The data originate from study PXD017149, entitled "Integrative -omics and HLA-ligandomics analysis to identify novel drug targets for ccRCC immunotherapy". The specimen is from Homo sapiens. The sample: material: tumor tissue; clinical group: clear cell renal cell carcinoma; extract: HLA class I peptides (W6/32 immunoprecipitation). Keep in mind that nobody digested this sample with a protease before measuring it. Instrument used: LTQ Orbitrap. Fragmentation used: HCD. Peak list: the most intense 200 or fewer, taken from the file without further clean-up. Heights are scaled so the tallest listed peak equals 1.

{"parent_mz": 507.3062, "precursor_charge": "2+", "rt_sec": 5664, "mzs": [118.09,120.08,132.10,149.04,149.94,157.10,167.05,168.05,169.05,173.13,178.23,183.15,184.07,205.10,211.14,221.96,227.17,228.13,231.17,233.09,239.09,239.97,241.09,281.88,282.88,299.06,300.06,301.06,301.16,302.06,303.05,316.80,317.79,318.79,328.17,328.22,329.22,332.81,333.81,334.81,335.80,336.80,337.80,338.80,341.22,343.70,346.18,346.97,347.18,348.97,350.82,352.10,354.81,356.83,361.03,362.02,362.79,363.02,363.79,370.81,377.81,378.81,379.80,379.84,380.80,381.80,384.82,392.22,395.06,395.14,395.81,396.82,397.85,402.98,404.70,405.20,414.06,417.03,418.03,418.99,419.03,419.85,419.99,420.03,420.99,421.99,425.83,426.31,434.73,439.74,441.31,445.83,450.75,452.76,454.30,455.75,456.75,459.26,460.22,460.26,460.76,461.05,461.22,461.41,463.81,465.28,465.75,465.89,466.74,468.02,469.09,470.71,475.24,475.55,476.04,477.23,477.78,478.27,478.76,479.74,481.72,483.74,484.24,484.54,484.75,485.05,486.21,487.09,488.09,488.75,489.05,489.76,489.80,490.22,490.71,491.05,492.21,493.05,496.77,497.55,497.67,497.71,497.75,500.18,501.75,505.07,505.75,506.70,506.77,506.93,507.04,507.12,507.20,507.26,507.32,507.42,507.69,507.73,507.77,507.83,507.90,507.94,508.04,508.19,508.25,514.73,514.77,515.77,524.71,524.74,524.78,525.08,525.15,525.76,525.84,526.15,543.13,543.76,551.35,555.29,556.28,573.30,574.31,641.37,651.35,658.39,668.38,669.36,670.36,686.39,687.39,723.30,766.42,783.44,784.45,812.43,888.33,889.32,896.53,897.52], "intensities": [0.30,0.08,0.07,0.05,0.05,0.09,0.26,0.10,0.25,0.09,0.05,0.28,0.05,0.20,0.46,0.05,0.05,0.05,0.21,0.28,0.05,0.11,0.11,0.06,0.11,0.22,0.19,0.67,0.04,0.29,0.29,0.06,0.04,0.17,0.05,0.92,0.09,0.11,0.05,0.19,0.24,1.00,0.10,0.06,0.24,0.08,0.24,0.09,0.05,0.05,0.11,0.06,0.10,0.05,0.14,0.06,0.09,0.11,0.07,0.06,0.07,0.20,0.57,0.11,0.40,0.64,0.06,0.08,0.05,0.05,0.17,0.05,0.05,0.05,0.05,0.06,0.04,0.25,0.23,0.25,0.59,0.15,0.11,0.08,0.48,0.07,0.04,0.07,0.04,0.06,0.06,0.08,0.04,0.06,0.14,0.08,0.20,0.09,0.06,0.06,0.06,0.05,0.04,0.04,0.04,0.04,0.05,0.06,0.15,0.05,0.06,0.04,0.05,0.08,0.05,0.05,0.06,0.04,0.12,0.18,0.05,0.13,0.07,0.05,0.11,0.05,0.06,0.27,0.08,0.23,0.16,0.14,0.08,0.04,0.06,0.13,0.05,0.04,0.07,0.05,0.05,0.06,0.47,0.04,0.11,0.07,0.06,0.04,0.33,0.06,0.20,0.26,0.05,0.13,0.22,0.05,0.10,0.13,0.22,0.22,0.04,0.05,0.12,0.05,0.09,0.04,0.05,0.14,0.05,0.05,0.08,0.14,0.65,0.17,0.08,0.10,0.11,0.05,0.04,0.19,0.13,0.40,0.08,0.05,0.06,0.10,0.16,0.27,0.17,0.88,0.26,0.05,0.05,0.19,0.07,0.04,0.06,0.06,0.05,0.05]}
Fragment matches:
mz,ion
118.09,y1
205.10,a2
231.17,y2
233.09,b2
328.17,b3-H2O
328.22,y3
329.22,y3 13C
341.22,int LLN
346.18,b3
347.18,b3 13C
441.31,y4
454.30,int LLNI
459.26,b4
555.29,b5-H2O
556.28,b5-NH3
573.30,b5
574.31,b5 13C
658.39,a6
668.38,b6-H2O
669.36,b6-NH3
670.36,b6-NH3 13C
686.39,b6
687.39,b6 13C
783.44,b7
784.45,b7 13C
896.53,b8
Proposed sequence: TMLLNIPLV
How sure: 0.99
Modifications: none
Precursor error: -1.2 ppm
Explained intensity: 21%
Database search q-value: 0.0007
Protein match: E3 ubiquitin-protein ligase RNF213 (RNF213, Q63HN8)
Location: 3672-3680
Precursor neutral mass: 1012.598 Da